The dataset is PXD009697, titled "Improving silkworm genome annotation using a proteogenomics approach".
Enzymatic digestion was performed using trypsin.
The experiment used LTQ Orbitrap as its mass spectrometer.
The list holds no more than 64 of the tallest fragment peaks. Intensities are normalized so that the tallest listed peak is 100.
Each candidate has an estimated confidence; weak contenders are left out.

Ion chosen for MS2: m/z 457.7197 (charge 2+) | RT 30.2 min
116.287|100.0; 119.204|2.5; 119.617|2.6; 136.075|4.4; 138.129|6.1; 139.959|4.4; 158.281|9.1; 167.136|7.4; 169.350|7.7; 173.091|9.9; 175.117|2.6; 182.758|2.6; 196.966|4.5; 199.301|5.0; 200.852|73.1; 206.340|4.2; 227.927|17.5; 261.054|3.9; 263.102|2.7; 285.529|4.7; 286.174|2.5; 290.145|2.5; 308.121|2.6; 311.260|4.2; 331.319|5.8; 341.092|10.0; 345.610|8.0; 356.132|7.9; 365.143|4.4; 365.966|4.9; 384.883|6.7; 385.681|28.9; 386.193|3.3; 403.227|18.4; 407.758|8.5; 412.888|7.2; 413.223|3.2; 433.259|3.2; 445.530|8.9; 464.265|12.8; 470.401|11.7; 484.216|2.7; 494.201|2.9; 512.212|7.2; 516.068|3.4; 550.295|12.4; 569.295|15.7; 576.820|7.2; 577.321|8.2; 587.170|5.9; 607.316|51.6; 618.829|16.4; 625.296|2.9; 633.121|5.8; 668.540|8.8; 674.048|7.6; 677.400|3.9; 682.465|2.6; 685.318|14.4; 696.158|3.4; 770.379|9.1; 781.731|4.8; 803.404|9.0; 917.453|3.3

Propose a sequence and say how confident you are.
1. SGYGFIN[+0.9840]R 0.99

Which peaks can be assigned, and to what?
m/z 175.117: y1
m/z 290.145: y2
m/z 403.227: y3
m/z 550.295: y4
m/z 607.316: y5
m/z 770.379: y6
m/z 308.121: b3
m/z 365.143: b4
m/z 512.212: b5
m/z 625.296: b6
m/z 494.201: b5-18
m/z 484.216: a5
m/z 136.075: Imm-Y

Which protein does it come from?
Y-box protein (ybp, A2A246), residues 49 to 56; the same sequence is also encoded elsewhere (other genes: 1).

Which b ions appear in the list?
b3, b4, b5 and b6.